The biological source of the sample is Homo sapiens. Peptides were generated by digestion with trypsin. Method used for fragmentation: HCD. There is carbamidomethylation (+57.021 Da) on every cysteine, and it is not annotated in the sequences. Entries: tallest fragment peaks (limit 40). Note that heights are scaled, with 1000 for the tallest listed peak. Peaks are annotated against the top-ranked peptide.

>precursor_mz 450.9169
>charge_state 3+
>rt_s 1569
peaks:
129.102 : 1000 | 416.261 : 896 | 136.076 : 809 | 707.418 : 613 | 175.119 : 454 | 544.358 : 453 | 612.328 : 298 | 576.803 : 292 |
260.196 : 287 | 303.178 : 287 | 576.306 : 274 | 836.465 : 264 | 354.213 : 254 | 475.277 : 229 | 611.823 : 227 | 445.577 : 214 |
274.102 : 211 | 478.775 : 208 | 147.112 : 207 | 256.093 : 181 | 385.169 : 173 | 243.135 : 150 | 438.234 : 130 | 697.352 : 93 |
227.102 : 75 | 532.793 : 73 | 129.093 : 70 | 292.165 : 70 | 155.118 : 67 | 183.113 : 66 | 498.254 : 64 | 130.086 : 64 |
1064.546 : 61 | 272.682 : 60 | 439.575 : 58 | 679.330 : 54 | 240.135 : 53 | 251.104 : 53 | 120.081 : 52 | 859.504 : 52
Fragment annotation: 175.119: y1 +R, 303.178: y2 +Q, 416.261: y3 +I, 544.358: y4 +K, 272.682: y4++, 707.418: y5 +Y, 354.213: y5++, 836.465: y6 +E, 475.277: y7++ +L, 532.793: y8++ +D, 576.306: y9++ +S, 611.823: y10++ +A, 183.113: b2-NH3, 385.169: b4-NH3, 498.254: b5-NH3, 243.135: internal LE, 256.093: internal ASD-H2O, 274.102: internal ASD, 292.165: internal YK, 136.076: Imm-Y, 576.803: y9++ M+1, 612.328: y10++ M+1
Possible peptides:
#1 KASDLEYKIQR (confidence 0.99)
PTMs: none | Calculated mass: 1349.7303 Da | Precursor mass error: -1.1 ppm | Intensity explained: 70% | Bond coverage: 10 of 10 | From protein: U3 small nucleolar RNA-associated protein 6 homolog (UTP6, Q9NYH9) | Residues: 36-46